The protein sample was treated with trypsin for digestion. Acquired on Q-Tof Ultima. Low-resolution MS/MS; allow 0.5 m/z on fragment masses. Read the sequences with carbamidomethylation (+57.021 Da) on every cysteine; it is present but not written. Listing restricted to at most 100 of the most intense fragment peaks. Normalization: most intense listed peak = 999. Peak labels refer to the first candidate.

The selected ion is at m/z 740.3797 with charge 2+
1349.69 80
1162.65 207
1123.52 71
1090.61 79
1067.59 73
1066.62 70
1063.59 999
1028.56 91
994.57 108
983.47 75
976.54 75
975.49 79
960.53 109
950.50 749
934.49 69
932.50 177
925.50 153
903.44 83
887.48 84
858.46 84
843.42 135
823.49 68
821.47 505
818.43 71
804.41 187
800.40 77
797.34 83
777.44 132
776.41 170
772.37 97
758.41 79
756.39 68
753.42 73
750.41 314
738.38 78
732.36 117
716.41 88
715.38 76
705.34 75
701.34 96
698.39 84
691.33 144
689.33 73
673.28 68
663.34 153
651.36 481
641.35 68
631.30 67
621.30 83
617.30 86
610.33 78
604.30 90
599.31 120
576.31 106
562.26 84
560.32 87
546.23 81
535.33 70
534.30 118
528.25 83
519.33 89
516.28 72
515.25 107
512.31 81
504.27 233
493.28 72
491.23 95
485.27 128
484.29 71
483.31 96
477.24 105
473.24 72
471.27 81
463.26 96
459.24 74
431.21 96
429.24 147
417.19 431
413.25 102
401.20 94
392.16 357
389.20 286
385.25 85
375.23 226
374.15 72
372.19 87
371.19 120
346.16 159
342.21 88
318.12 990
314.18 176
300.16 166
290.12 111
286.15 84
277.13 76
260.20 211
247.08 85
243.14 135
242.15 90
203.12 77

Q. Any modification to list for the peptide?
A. No, none.

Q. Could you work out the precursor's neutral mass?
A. It comes to 1478.745 Da, via (m/z − 1.00728) × 2.

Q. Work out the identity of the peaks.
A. y2 +IK = 260.20, y3 +D = 375.23, y4 +E = 504.27, y5 +F = 651.36, y6 +V = 750.41, y7 +A = 821.47, y8 +E = 950.50, y9 +I = 1063.59, y10 +V = 1162.65, b3 +ADM = 318.12, b4 +V = 417.19, b9 = 976.54, y2-H2O = 242.15, y2-NH3 = 243.14, y7-NH3 = 804.41, y8-H2O = 932.50, b3-H2O = 300.16, b5-H2O = 512.31, b6-H2O = 641.35, a3 = 290.12, a4 = 389.20, a6 = 631.30

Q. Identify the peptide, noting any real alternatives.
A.
1) ADMVIEAVFEDIK (0.99)

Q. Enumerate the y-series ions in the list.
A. y2, y3, y4, y5, y6, y7, y8, y9 and y10.

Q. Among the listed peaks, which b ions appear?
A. b3, b4 and b9.